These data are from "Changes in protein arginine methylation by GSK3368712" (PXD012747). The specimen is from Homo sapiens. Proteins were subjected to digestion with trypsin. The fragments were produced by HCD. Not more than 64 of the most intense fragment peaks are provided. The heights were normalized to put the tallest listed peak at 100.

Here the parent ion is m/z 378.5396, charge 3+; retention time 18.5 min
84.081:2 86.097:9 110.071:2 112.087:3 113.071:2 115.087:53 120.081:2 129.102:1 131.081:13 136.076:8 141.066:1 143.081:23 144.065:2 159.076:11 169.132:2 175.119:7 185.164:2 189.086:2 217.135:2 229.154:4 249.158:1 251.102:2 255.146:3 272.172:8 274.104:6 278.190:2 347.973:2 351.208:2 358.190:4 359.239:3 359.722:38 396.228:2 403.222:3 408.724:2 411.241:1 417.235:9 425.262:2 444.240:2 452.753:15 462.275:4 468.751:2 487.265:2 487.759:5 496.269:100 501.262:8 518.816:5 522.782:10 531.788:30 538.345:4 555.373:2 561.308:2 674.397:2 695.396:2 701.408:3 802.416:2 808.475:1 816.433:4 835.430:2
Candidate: AASADYLR(+14.02)PR
Confidence in the match: high
Modified residues: methylation on R8 | Formula: C49H80N16O15 | Calculated monoisotopic mass: 1132.5989 Da | Precursor mass error: -1.7 ppm | Share of listed intensity explained: 84% | Bond coverage: 8 of 9 | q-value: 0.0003 | Protein: Eukaryotic translation initiation factor 4E transporter (EIF4ENIF1, Q9NRA8) | Location: 575-584 | Protein's organism: Homo sapiens | Stretches of unproven order: L7-R8
Marked peaks: 496.269 = y8^2+, 115.087 = a2, 359.722 = y5^2+, 531.788 = y9^2+, 143.081 = b2, 452.753 = y7^2+, 131.081 = internal-AS-CO, 159.076 = internal-AS, 522.782 = y9-H2O^2+, 417.235 = y6^2+, 86.097 = imm(L/I), 136.076 = imm(Y), 272.172 = y2, 175.119 = y1, 274.104 = internal-SAD, 487.759 = y8-NH3^2+, 816.433 = y6-NH3, 538.345 = y4-NH3, 255.146 = y2-NH3, 701.408 = y5-NH3, 112.087 = imm(R-NH3), 408.724 = y6-NH3^2+, 487.265 = y8-H2O^2+, 425.262 = y3-NH3, 555.373 = y4, 444.240 = y7-NH3^2+, 351.208 = y5-NH3^2+, 278.190 = y4^2+, 141.066 = internal-AS-H2O